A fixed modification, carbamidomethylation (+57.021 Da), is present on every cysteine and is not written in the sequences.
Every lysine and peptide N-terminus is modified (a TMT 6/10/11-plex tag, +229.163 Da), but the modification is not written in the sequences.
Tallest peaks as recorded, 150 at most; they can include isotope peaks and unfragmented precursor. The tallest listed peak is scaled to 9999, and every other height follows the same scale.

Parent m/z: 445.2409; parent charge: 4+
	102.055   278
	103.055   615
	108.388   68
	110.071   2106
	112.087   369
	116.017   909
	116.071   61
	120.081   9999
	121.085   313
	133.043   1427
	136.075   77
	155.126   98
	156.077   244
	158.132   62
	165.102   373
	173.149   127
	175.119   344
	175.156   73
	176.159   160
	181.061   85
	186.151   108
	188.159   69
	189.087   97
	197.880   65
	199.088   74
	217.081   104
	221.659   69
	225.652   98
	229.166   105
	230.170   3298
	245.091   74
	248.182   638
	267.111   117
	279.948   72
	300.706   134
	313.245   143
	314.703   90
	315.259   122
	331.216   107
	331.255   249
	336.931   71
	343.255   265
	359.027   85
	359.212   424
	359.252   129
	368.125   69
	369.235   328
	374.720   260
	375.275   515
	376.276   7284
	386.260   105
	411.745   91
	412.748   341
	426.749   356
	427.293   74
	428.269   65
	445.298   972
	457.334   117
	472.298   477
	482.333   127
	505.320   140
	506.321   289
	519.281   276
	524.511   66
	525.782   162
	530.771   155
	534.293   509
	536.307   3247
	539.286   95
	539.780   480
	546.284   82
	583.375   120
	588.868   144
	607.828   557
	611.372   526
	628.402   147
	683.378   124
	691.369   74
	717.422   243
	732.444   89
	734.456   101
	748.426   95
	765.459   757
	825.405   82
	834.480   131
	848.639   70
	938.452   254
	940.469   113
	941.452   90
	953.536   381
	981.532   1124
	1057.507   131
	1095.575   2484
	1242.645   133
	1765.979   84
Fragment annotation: y1 +K = 376.276, y2 +C = 536.307, y3 +F = 683.378, b1 +L = 343.255, b3 +RE = 628.402, b3^2 = 314.703, b4 +H = 765.459, b5^2 +S = 426.749, b6 +E = 981.532, b7 +N = 1095.575, b8 +F = 1242.645, y1-17 = 359.252, y2-17 = 519.281, b2-17 = 482.333, b3-17 = 611.372, b4-17 = 748.426, b4-17^2 = 374.720, b5-18 = 834.480, b7-18^2 = 539.286, b7-17^2 = 539.780, a1 = 315.259, a6 = 953.536, internal-SE-28 = 189.087, internal-SE = 217.081, internal-EH = 267.111, Imm-E = 102.055, Imm-H = 110.071, Imm-R-17 = 112.087, Imm-F = 120.081, Imm-C(cam) = 133.043, tag ion = 230.170, Imm-F iso1 = 121.085
Best candidate: LREHSENFCK
Match probability: 99%
Modifications: only the fixed ones
Formula: C71[13C]8H126N20[15N]2O22S
Calculated mass: 1776.9347 Da
Error: -0.1 ppm
Bond coverage: 8 of 9
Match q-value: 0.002
From protein: Serine/threonine-protein kinase MRCK beta (CDC42BPB, Q9Y5S2)
Location: 646-655
Neutral mass: 1776.934 Da

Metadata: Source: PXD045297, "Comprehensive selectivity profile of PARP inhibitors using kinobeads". Species of origin: Homo sapiens. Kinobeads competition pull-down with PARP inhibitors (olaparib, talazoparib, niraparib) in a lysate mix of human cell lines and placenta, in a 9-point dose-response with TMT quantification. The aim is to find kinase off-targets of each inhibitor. Conditions of this sample: material: lysate mix of HEK293, K-562, HepG2 cells and placenta; method: kinobeads pull-down, TMT labelled. The proteins underwent trypsin digestion.